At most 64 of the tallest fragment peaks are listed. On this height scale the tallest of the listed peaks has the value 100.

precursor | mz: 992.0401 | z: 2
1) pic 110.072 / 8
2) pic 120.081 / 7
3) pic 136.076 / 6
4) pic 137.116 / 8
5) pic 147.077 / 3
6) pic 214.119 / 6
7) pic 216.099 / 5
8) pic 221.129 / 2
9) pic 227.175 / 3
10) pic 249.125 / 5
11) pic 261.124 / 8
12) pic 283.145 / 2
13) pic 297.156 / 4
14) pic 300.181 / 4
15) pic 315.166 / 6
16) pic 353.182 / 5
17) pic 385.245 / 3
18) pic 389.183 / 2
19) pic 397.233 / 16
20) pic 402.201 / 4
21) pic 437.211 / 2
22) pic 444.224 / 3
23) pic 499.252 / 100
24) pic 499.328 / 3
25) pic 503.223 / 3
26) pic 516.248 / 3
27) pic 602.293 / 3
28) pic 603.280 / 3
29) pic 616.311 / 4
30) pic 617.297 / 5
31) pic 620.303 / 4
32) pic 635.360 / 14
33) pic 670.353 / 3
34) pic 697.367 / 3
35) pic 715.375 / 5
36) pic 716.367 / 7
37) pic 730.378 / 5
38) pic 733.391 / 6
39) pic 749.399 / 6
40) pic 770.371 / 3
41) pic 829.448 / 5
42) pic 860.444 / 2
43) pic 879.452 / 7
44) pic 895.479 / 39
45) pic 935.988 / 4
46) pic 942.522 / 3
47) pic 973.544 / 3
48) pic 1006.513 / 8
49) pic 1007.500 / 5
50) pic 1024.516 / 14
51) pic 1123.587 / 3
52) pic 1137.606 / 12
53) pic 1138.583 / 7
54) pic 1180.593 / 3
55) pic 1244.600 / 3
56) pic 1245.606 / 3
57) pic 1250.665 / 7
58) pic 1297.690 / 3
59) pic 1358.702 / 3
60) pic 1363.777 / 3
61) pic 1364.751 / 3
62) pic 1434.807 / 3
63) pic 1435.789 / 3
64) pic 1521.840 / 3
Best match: VNTFSALLLEPYK[Label:13C(6)15N(2)]PPSAQ
Est. probability: 0.99
Modified residues: a heavy SILAC label on K13; Molecular formula: C86[13C]6H143N19[15N]2O27; Error: +2.6 ppm; Explained intensity: 74%; Bond coverage: 13 of 17; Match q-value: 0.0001; Observed mass: 1982.066 Da
Annotated peaks: 120.081 = immonium F | 136.076 = immonium Y | 147.077 = y1 | 214.119 = b2 | 216.099 = int(NT) | 221.129 = int(TF-CO) | 227.175 = int(LL) | 249.125 = int(TF) | 261.124 = int(PY) | 297.156 = b3-H2O | 300.181 = int(YK[Label:13C(6)15N(2)]) | 315.166 = b3 | 353.182 = int(PPSA) | 385.245 = int(SALL) | 397.233 = int(PYK[Label:13C(6)15N(2)]) | 402.201 = y4 | 444.224 = b4-H2O | 499.252 = y5 | 602.293 = b6-H2O | 603.280 = b6-NH3 | 620.303 = b6 | 635.360 = y6 | 715.375 = b7-H2O | 716.367 = b7-NH3 | 733.391 = b7 | 829.448 = b8-NH3 | 895.479 = y8 | 1006.513 = y9-H2O | 1007.500 = y9-NH3 | 1024.516 = y9 | 1137.606 = y10 | 1363.777 = y12 | 1434.807 = y13 | 1521.840 = y14

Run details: Material from Homo sapiens was analysed. Sample conditions: strain: SNU-1; material: cells; health: stomach cancer; fraction: fraction 7. Proteolysis was carried out with trypsin. Instrument: Q Exactive, HCD.